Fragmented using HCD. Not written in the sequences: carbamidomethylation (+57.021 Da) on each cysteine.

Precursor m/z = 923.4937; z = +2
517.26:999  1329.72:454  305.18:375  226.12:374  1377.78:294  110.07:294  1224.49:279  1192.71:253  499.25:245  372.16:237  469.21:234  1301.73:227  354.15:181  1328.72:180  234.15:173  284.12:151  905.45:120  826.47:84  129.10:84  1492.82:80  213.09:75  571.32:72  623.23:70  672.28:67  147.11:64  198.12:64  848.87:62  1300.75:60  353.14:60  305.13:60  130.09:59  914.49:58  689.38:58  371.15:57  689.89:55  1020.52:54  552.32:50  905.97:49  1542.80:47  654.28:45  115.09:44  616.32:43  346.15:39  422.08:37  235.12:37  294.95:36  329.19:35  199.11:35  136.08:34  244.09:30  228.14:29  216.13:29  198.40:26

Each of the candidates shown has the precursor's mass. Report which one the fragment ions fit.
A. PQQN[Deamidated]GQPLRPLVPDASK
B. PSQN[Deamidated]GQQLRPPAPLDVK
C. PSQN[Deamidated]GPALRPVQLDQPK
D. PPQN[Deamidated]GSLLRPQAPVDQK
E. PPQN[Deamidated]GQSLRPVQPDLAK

Answer A: PQQN[Deamidated]GQPLRPLVPDASK. Match counts for b and y ions: 14 for A, 1 for B, 1 for C, 1 for D and 1 for E.

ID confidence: firm
Matched peaks: 517.26 y5 | 1329.72 b12 | 305.18 y3 | 226.12 b2 | 1377.78 y13 | 1192.71 y11 | 499.25 y5-H2O | 469.21 b4 | 1301.73 a12 | 234.15 y2 | 284.12 internal PDA | 826.47 y8 | 129.10 y1-H2O | 1492.82 y14 | 213.09 internal PD | 147.11 y1 | 198.12 a2 | 130.09 y1-NH3 | 914.49 precursor-H2O++ | 371.15 internal PDAS | 1020.52 b9 | 654.28 b6 | 616.32 y6 | 244.09 internal QN[Deamidated] | 216.13 y2-H2O